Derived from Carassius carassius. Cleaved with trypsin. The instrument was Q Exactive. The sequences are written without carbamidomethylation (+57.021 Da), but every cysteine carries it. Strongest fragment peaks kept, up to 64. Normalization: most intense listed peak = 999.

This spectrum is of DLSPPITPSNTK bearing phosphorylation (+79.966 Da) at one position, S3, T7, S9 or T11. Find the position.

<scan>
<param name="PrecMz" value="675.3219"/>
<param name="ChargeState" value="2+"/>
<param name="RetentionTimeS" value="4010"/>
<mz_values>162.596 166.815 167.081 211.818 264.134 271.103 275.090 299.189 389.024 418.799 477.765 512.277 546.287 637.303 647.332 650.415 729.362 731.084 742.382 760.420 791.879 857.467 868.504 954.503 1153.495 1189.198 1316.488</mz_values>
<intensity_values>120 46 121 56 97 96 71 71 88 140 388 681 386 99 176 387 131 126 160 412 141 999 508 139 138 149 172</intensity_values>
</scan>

Ion evidence (y(9)^2 at 477.765, y(7) at 760.420 and y(8) at 857.467) fits S3, not T7. Looking at y(9)^2 at 477.765, y(7) at 760.420 and y(8) at 857.467, the match is with S3, not with S9. Ion(s) y(9)^2 at 477.765, y(7) at 760.420 and y(8) at 857.467: match for S3, no match for T11. The peptide is DLS(ph)PPITPSNTK, with the modification on S3.

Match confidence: very high
Peak assignments: y(8) = 857.467; y(10)-H3PO4^2 = 512.277; y(7) = 760.420; y(9)^2 = 477.765; y(5) = 546.287; y(6) = 647.332